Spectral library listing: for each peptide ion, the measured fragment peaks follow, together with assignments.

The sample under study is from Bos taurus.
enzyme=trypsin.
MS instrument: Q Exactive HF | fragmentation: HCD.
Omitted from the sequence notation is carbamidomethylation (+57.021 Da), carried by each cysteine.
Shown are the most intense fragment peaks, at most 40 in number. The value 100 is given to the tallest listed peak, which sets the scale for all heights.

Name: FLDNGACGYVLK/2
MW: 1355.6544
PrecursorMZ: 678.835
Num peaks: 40
147.11 24 y1
159.09 10
173.13 11
175.12 11
201.12 21
215.89 100
228.13 22
233.16 72 a2
249.16 27
260.20 12 y2
261.16 25 b2
284.12 9
304.00 19
359.26 9 y3
376.19 10 b3
392.18 25
527.30 9
579.35 9 y5
670.33 9 precursor-NH3²⁺
739.38 20 y6
749.36 15
750.37 16
751.36 35
761.87 10
802.90 28
850.43 21 y8-NH3
851.44 10
866.40 10
867.43 24 y8
870.46 12
922.46 10
981.50 26 y9
1029.47 10
1030.46 10
1054.61 18
1070.56 13
1078.54 17
1079.52 32
1096.51 62 y10
1097.50 33
Confidence in the match: near certain, 99%